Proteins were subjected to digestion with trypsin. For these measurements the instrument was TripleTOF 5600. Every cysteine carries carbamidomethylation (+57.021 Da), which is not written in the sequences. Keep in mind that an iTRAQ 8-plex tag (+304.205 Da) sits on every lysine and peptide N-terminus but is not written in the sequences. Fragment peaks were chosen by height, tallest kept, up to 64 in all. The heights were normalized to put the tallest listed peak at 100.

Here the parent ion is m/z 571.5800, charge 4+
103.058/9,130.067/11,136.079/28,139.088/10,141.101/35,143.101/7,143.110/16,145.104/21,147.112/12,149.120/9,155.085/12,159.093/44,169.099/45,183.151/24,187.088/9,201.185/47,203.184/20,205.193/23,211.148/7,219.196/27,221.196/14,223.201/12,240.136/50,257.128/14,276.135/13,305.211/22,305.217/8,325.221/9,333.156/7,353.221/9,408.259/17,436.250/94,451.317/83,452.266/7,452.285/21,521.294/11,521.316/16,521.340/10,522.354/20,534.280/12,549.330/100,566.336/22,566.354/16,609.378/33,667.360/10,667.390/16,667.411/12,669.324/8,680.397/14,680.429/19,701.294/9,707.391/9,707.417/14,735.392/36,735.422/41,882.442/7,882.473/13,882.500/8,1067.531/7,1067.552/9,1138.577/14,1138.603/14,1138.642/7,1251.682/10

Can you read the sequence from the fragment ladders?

The precursor is at m/z 571.5800, its charge is 4+, and its neutral mass is 2282.291 Da.

y ladder as read from the C-terminus, with water plus a proton (19.018) as the base:
y1 451.317: +432.299 = K(+304.21)
y2 522.354: +71.037 = A
y3 609.378: +87.024 = S
y4 680.429: +71.051 = A
Last y -> MH+ (whole peptide): 1602.87 = a gap that this step does not resolve

b series, N-terminal end first, starting from the mass of a proton (1.007):
b1 436.250: +435.243 = M with the terminal +304.21
b2 549.330: +113.080 = L/I
b3 735.422: +186.092 = W
b4 882.473: +147.051 = F
b6 1067.552: +185.079 = a mass that would fit A + N, or G + Q
b7 1138.603: +71.051 = A
b8 1251.682: +113.079 = L/I

Across the two ladders, b 1251.682 to the complement of y 680.429: 352.19 = a gap that this step does not resolve

What the steps support is MLWF{185.079}AL{352.19}ASAK; they leave the rest open. Read L as L or I.

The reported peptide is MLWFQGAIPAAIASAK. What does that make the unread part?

QG weighs 185.080, for the gap of 185.079.
PAAI weighs 352.211, for the gap of 352.19.
Total: 2282.307 Da calculated, 2282.291 Da from the precursor.

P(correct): 99%
Peaks accounted for: immonium W at 159.093, cleaved tag at 305.211, internal FQG at 333.156, a1 at 408.259, b1 at 436.250, y1 at 451.317, a2 at 521.340, y2 at 522.354, b2 at 549.330, y3 at 609.378, y4 at 680.429, a3 at 707.417, b3 at 735.422, b4 at 882.473, b6 at 1067.552, b7 at 1138.603, b8 at 1251.682